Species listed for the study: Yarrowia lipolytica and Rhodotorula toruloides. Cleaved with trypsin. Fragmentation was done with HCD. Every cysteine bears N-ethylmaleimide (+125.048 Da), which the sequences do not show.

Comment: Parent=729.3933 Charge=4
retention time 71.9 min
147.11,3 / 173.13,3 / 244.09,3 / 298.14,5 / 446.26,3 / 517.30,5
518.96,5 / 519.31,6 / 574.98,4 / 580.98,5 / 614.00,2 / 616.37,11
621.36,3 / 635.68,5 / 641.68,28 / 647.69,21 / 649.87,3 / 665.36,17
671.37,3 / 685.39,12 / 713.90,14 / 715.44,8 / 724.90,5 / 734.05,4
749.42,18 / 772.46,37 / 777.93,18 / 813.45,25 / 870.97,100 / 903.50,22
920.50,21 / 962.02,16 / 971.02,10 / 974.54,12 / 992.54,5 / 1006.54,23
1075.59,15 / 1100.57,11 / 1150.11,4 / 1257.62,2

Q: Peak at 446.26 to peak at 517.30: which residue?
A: The gap amounts to 71.04; the matching residue is alanine (A) at residue mass 71.04.

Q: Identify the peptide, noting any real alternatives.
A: RYSQRPLIVQGAGAGADVTAMGVVADAIK (prob. 0.99)

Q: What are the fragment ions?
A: y1 147.11, int(GAD) 244.09, y4 446.26, y5 517.30, b15^3+ 518.96, b17^3+ 580.98, b18^3+ 614.00, y6 616.37, b10^2+ 621.36, b19^3+ 647.69, b11^2+ 649.87, b12^2+ 685.39, b13^2+ 713.90, y7 715.44, parent-H2O^4+ 724.90, b22^3+ 734.05, b14^2+ 749.42, y8 772.46, b15^2+ 777.93, b16^2+ 813.45, b17^2+ 870.97, y9 903.50, b18^2+ 920.50, b19-H2O^2+ 962.02, b19^2+ 971.02, y10 974.54, b20^2+ 1006.54, y11 1075.59, b22^2+ 1100.57, b23^2+ 1150.11

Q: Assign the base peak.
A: m/z: 870.97 | Ion: b17^2+ | Description: the first 17 residues (RYSQRPLIVQGAGAGAD), charge 2+